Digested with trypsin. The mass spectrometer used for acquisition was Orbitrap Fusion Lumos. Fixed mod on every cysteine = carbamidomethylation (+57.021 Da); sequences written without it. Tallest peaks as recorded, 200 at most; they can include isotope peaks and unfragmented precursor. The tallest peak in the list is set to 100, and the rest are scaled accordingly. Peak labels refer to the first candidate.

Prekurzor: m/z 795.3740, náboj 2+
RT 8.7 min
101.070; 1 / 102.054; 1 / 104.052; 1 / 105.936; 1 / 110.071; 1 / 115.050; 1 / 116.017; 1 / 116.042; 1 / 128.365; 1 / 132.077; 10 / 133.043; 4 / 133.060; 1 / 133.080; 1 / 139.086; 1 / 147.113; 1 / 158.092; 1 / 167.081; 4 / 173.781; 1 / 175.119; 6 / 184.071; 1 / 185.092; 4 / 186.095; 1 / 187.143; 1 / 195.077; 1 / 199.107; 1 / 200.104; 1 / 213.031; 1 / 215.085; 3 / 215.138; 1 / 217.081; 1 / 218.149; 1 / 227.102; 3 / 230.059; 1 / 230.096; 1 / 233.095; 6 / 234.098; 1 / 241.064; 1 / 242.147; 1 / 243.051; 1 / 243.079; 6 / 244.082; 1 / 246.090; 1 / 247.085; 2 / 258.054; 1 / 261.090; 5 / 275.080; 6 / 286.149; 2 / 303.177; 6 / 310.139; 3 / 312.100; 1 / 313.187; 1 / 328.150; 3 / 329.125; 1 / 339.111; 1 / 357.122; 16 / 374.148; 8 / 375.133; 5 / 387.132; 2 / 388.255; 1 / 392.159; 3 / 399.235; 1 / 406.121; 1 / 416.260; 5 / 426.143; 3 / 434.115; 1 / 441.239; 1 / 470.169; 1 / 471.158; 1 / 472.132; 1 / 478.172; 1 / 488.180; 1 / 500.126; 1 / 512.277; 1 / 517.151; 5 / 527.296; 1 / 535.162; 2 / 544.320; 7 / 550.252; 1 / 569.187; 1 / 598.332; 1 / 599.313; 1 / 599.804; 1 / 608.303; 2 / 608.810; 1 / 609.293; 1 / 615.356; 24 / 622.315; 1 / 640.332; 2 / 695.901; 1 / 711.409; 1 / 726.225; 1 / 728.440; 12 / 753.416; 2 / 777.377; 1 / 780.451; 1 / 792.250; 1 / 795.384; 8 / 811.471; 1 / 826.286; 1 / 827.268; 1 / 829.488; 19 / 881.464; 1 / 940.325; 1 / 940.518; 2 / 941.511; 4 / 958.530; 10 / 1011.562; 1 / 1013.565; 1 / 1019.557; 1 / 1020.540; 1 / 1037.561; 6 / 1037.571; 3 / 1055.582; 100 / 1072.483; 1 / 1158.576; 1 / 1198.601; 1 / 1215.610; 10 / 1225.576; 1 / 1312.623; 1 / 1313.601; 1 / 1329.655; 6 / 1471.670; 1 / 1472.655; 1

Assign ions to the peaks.
- y1 +R, 175.119
- y2 +Q, 303.177
- y3 +I, 416.260
- y4 +Q, 544.320
- y5 +A, 615.356
- y6 +I, 728.440
- y7 +T, 829.488
- y8 +E, 958.530
- y9 +P, 1055.582
- y10 +C, 1215.610
- y11 +N, 1329.655
- b2 +EM, 261.090
- b3 +N, 375.133
- b4 +C, 535.162
- y1-NH3, 158.092
- y2-NH3, 286.149
- y3-NH3, 399.235
- y4-NH3, 527.296
- y5-NH3, 598.332
- y6-NH3, 711.409
- y7-H2O, 811.471
- y8-H2O, 940.518
- y8-NH3, 941.511
- y9-H2O, 1037.571
- y11-NH3, 1312.623
- b2-H2O, 243.079
- b3-H2O, 357.122
- b4-H2O, 517.151
- a1, 102.054
- a2, 233.095
- TI-CO internal, 187.143
- PE-CO internal, 199.107
- AQ internal, 200.104
- TI internal, 215.138
- PE internal, 227.102
- MN internal, 246.090
- NC-CO internal, 247.085
- NC internal, 275.080
- PET-H2O internal, 310.139
- IAQ internal, 313.187
- PET internal, 328.150
- CPE internal, 387.132
- MNC internal, 406.121
- CPET internal, 488.180
- PETIAQ internal, 640.332
- imm(Q), 101.070
- imm(M), 104.052
- imm(C(cam)), 133.043
- a2 13C, 234.098
- b2-H2O 13C, 244.082

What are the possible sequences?
EMNCPETIAQIQR (confident)

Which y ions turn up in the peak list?
y1, y2, y3, y4, y5, y6, y7, y8, y9, y10 and y11.

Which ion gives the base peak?
m/z 1055.582 is assigned as y9, that is, the last 9 residues (PETIAQIQR), charge 1+.

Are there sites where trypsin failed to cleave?
None.